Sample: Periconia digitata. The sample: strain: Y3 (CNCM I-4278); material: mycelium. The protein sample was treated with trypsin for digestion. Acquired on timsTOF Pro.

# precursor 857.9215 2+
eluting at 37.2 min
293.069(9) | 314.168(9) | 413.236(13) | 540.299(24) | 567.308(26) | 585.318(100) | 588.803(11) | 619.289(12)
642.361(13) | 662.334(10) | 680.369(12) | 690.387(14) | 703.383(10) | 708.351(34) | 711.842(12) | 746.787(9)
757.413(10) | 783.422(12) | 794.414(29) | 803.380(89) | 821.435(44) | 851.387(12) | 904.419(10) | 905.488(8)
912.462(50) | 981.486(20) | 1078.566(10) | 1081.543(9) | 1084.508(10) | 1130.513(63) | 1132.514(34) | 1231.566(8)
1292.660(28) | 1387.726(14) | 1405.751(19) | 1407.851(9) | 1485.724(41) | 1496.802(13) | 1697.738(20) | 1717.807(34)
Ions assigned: 619.289 is y5, 803.380 is y7, 904.419 is y8, 1130.513 is y10, 1231.566 is y11, 413.236 is b4, 585.318 is b6, 912.462 is b9, 1292.660 is b13, 1405.751 is b14, 567.308 is b6-H2O, 1387.726 is b14-H2O, 314.168 is int. LEA
Candidate: AVLEATPETPSPVIC(+57.02)M, probability 0.99
Modifications: carbamidomethylation on C15
Molecular formula: C74H123N17O25S2
Backbone bonds with an ion: 8 of 15
Source protein: ATP-dependent 6-phosphofructokinase (PDIGIT_LOCUS13410, A0A9W4XTN0)
Measured neutral mass: 1713.828 Da
Termini: one end was not made by the enzyme
Order not shown by the fragments: A1-E4, P7-E8, P10-S11, P12-V13, C15-M16